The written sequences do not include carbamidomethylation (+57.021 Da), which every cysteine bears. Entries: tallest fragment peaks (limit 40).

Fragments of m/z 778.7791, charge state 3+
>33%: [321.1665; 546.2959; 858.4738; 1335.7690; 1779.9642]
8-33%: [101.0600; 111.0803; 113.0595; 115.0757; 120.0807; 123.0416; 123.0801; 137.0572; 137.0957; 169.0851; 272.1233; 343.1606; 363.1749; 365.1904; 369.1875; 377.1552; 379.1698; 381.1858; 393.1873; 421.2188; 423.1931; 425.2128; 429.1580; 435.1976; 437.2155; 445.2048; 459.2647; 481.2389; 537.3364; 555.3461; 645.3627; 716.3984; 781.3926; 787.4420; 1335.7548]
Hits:
1. ALLGSIPSLM(+15.99)PPGLLAAAVSGLGGR, 0.90
Mods: oxidation on M10
Chemical formula: C104H180N28O30S
Calculated monoisotopic mass: 2333.3141 Da
Precursor mass error: +0.6 ppm
Share of listed intensity explained: 35%
Source protein: Interferon regulatory factor 2-binding protein 1 (Irf2bp1, Q8R3Y8)
Position in protein: 153-177
Precursor neutral mass: 2333.315 Da
Stretches of unproven order: A1-I6, P7-M10, P11-L15, G21-R25
Assigned peaks: 459.2647 = y5; 537.3364 = b6-H2O; 546.2959 = y6; 555.3461 = b6; 645.3627 = y7; 716.3984 = y8; 787.4420 = y9; 858.4738 = y10; 1335.7690 = y15; 1779.9642 = y19

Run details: Species in the dataset: Homo sapiens and Mus musculus. Digestion of the proteins employed trypsin. Fragment m/z values are singly charged equivalents where a charge could be assigned, and as recorded otherwise.